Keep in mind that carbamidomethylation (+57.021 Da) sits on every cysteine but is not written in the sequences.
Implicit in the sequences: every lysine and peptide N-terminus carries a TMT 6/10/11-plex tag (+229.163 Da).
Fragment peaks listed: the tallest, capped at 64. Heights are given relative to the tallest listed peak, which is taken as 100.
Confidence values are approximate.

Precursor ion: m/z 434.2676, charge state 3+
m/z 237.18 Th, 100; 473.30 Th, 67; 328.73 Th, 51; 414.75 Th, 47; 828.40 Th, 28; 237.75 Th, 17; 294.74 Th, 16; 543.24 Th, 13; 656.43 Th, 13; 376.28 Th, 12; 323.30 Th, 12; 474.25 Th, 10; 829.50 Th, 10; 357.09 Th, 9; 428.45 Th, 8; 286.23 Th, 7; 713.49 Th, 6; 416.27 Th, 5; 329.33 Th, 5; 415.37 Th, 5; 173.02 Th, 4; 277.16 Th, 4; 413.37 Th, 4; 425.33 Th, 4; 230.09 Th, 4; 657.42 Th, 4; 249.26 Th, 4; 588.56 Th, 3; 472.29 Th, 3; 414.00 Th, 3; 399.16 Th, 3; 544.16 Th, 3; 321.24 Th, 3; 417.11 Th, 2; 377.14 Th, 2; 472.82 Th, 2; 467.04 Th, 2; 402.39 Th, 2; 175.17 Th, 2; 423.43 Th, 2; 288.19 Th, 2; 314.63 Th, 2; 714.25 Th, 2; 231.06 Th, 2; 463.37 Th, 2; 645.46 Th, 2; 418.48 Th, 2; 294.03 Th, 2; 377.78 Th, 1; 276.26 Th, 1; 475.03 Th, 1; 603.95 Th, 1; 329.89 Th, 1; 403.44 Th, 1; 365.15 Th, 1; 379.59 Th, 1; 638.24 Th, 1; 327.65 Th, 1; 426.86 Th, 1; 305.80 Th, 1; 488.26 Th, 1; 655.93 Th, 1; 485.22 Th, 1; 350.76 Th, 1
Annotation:
m/z 237.18: y2 2+
m/z 294.74: y3 2+
m/z 323.30: y4 2+
m/z 328.73: b4 2+
m/z 357.09: b5 2+
m/z 376.28: y1
m/z 377.14: y1 iso1
m/z 414.75: b6 2+
m/z 472.29: b2
m/z 473.30: y2
m/z 474.25: y2 iso1
m/z 543.24: b3
m/z 544.16: b3 iso1
m/z 656.43: b4
m/z 657.42: b4 iso1
m/z 713.49: b5
m/z 828.40: b6
Ranked matches:
  LEALGDPK (0.99)
Monoisotopic mass: 1299.7804 Da; Precursor mass error: +0.4 ppm; Matched intensity: 74%; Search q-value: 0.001; From protein: Photosystem II oxygen evolving complex protein PsbP (PCC_0799, B1X5J4); Location: 88-95; Measured neutral mass: 1299.781 Da

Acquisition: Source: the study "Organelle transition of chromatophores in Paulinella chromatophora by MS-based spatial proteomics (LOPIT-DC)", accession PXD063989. In terms of species, the sample is from Paulinella chromatophora. Recorded for this sample: material: cells; channels: 10 differential centrifugation fractions plus whole cell lysate. Protein cleavage by trypsin. Instrument: Orbitrap Fusion Lumos, CID. Fragments were measured at unit resolution, so match them within 0.5 m/z.